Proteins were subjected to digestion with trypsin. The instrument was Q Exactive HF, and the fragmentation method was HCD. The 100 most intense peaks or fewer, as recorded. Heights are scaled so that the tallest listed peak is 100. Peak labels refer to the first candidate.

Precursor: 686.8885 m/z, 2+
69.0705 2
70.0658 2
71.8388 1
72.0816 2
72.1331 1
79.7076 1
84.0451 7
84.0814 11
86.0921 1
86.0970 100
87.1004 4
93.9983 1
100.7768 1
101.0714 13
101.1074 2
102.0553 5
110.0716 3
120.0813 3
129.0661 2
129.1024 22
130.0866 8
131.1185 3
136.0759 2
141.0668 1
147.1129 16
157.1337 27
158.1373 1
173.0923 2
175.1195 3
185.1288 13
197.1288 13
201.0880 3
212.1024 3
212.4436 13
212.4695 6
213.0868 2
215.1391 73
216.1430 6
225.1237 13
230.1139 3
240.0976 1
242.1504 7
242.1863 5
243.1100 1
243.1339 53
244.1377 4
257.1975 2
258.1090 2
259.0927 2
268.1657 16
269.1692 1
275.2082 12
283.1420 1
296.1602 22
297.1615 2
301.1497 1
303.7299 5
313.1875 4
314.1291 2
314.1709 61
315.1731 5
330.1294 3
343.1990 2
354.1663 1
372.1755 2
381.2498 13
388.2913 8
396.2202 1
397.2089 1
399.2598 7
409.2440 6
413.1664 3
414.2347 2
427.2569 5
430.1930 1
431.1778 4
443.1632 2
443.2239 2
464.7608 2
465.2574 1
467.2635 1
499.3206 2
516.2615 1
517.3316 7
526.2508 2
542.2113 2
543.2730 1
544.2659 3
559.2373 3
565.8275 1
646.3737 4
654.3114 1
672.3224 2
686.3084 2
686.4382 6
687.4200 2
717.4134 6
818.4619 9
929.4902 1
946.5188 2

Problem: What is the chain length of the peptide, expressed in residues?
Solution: Residues: 12.

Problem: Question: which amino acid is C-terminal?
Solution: K, that is, lysine.

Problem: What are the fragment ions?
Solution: E-H2O immonium 84.05; K-NH3 immonium 84.08; L/I immonium 86.10; L/I immonium isotope 87.10; Q immonium 101.07; K immonium 101.11; a1 102.06; y1-H2O 129.10; y1-NH3 130.09; y1 147.11; LA-CO internal 157.13; LA-CO internal isotope 158.14; TA internal 173.09; LA internal 185.13; AE internal 201.09; QT-H2O internal 212.10; a2 215.14; a2 isotope 216.14; b2-H2O 225.12; QT internal 230.11; IQ internal 242.15; LK internal 242.19; b2 243.13; b2 isotope 244.14; y2-H2O 257.20; EE internal 259.09; y2 275.21; QTA-H2O internal 283.14; b3-H2O 296.16; b3-H2O isotope 297.16; QTA internal 301.15; AIQ internal 313.19; b3 314.17; b3 isotope 315.17; AEE internal 330.13; IQT internal 343.20; EEL-H2O internal 354.17; EEL internal 372.18; y3 388.29; a4 399.26; b4-H2O 409.24; AIQT internal 414.23; b4 427.26; QTAE internal 430.19; TAEE internal 431.18; y8-H2O^2+ 464.76; y4-H2O 499.32; y4 517.33; y10^2+ 565.83; y5 646.37; y6 717.41; y7 818.46; y8-NH3 929.49; y8 946.52

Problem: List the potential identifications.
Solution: ELAIQTAEELKK, confident, 99%

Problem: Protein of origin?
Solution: Superfamily II DNA and RNA helicase (SrmB) (R53137_KAKDMLNK_01056, A0ABN9YUM9), residues 80 to 91 (other genes whose proteins hold it: 1).